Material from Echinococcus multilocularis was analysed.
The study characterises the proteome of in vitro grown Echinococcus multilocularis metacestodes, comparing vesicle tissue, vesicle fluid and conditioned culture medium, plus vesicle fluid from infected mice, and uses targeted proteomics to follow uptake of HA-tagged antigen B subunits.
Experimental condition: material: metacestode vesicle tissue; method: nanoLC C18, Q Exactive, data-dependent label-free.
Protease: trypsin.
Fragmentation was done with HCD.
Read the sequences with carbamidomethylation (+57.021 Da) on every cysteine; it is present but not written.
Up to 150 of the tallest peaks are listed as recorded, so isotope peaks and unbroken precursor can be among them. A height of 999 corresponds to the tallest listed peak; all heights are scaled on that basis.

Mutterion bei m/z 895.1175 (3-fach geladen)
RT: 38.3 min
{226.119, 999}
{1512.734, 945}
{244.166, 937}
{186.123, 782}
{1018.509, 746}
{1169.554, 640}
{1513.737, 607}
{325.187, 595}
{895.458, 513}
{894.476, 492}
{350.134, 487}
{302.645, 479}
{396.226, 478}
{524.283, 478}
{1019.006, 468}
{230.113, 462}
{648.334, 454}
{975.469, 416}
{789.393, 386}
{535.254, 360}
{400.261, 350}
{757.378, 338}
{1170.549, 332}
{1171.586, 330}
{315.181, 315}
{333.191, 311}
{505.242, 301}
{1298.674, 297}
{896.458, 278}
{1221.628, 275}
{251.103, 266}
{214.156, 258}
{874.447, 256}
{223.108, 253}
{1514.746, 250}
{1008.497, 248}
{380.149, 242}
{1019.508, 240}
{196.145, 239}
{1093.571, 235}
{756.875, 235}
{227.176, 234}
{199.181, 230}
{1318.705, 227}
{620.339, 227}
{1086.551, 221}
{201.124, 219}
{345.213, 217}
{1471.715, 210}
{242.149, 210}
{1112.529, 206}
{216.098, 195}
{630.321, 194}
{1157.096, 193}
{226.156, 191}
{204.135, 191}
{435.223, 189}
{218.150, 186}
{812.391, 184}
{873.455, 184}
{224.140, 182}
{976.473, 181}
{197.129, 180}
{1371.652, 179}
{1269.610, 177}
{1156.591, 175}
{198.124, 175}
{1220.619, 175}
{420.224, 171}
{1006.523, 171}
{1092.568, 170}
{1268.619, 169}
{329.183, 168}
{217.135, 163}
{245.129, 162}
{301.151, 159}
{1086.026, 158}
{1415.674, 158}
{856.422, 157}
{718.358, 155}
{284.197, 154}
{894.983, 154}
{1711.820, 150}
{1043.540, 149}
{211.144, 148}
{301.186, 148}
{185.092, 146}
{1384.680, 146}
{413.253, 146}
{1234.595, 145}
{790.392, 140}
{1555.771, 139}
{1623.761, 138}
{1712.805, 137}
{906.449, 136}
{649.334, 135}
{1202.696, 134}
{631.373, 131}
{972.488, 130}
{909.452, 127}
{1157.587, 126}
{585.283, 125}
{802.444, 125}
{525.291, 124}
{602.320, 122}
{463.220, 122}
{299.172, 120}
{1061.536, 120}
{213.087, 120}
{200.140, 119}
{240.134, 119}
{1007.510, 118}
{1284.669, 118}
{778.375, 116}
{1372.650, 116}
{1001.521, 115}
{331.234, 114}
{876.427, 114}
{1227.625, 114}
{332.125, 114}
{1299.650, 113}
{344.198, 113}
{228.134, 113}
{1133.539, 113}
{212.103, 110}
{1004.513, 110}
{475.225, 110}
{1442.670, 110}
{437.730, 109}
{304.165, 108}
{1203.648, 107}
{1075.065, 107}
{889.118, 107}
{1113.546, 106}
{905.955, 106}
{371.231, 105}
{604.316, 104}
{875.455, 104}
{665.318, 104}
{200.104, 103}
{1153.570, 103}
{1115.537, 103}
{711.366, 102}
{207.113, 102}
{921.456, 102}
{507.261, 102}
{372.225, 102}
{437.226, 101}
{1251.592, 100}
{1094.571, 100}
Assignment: GKFSDLPQVAQPFVGHWANVCTPK 0.99
Modifications: only the fixed ones; Elemental formula: C123H183N33O33S; Calculated monoisotopic mass: 2682.3377 Da; Mass error: -2.6 ppm; Intensity explained: 48%; Cleavages seen: 20 of 23; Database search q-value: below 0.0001; From protein: phosphoenolpyruvate carboxykinase (GTP) (EmuJ_000292700, A0A068Y041); Position in protein: 21-44; Protein's organism: Echinococcus multilocularis; Order not fixed by the main ion series: G1-K2, P7-Q8, P23-K24
Identified fragments: 186.123 b2, 226.156 y2-H2O, 244.166 y2, 299.172 int(QVA), 304.165 int(FVG), 315.181 b3-H2O, 325.187 int(PQV), 332.125 int(FSD-H2O), 333.191 b3, 344.198 int(PFV), 345.213 y3, 350.134 int(FSD), 396.226 int(PQVA), 420.224 b4, 437.226 b8 2+, 437.730 b8 2+ 13C, 463.220 int(FSDL), 505.242 y4, 524.283 int(PQVAQ), 525.291 int(PQVAQ) 13C, 535.254 b5, 585.283 y10 2+, 604.316 y5, 620.339 a6, 630.321 b6-H2O, 648.334 b6, 649.334 b6 13C, 718.358 y6, 756.875 y13 2+, 757.378 y13 2+ 13C, 789.393 y7, 790.392 y7 13C, 812.391 y14-NH3 2+, 856.422 y15 2+, 873.455 b8, 889.118 precursor-H2O 3+, 905.955 y16 2+, 906.449 y16 2+ 13C, 975.469 y8, 976.473 y8 13C, 1018.509 y18 2+, 1019.006 y18 2+ 13C, 1019.508 y18 2+ 13C2, 1043.540 b10, 1075.065 y19 2+, 1112.529 y9, 1169.554 y10, 1170.549 y10 13C, 1251.592 y11-NH3, 1268.619 y11, 1415.674 y12, 1512.734 y13, 1513.737 y13 13C, 1514.746 y13 13C2, 1623.761 y14-NH3, 1711.820 y15